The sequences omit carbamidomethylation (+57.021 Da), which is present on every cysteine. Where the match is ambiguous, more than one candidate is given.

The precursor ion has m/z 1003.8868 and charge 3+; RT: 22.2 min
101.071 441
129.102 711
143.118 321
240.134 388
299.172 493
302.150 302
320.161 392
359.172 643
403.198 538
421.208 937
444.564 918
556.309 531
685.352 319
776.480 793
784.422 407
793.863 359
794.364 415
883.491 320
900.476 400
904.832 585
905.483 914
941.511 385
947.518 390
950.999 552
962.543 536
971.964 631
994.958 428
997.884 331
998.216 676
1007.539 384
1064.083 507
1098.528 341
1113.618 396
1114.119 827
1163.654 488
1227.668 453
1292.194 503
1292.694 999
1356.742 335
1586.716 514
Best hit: GLQKEEVVLLTHGDSVDKVADGFKVVAR
ID confidence: very likely
Runners-up: n/a
Formula: C133H221N37O42
Calculated mass: 3008.6295 Da
Bonds covered: 11 of 27
Protein match: GMP synthase [glutamine-hydrolyzing] (GMPS, P49915)
Organism: Homo sapiens
Measured neutral mass: 3008.639 Da
Residues whose order the peaks leave open: G1-Q3, H12-V19, A20-D21, G22-R28
Peak annotations: 101.07 is Imm-Q | 143.12 is a2 | 299.17 is b3 | 556.31 is b5 | 685.35 is b6 | 776.48 is y7 | 784.42 is b7 | 883.49 is b8 | 900.48 is y17^2 | 951.00 is y18^2 | 962.54 is y9 | 997.88 is parent-H2O^3 | 998.22 is parent-NH3^3 | 1007.54 is y19^2 | 1064.08 is y20^2 | 1113.62 is y21^2 | 1114.12 is y21^2+i | 1227.67 is y23^2 | 1292.19 is y24^2 | 1292.69 is y24^2+i

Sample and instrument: Organism(s): Homo sapiens. Conditions of this sample: clinical group: histologically normal; time: fetal; material: ovary; extract: basic reversed-phase peptide fractionation; method: basic reversed-phase fractionation, LTQ Orbitrap Velos; fraction: 22. Protease: trypsin. Fragmented using HCD.